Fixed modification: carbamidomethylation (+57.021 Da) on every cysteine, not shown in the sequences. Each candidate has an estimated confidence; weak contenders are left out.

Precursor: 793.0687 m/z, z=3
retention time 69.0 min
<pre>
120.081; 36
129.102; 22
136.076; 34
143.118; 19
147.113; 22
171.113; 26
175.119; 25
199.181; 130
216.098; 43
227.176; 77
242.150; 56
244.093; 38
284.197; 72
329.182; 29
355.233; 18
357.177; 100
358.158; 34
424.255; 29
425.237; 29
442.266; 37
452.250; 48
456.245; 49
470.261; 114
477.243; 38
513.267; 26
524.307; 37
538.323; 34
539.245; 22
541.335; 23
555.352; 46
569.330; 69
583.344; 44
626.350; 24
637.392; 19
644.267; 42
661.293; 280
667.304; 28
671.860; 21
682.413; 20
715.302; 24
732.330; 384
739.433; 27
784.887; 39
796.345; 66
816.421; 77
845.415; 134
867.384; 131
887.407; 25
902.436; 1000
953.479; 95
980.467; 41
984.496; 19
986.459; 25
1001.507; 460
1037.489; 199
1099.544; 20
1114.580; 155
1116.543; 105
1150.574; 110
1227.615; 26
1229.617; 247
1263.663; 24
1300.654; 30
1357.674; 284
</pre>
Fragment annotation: {"y1": 147.113, "y4": 539.245, "y5": 667.304, "y6": 796.345, "y7": 867.384, "y8": 980.467, "y9": 1037.489, "y10": 1150.574, "y11": 1263.663, "b3": 242.150, "b6": 513.267, "b10": 887.407, "b13": 1227.615, "y1-H2O": 129.102, "Y immonium": 136.076}
Assignment: AAVAEATSGENLLIGIAEQDNYK
Est. probability: 90%
Chemical formula: C102H165N27O38
Precursor mass error: +1.4 ppm
Bond coverage: 12 of 22
Order not fixed by the main ion series: A1-V3, A4-A6, T7-E10, N11-L12, D20-Y22

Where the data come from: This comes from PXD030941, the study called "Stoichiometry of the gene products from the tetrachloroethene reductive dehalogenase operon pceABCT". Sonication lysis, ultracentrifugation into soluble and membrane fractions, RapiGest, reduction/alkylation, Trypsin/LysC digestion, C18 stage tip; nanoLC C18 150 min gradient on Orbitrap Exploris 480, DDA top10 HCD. Peptides were generated by digestion with trypsin. Mass spectrometer used: Orbitrap Exploris 480.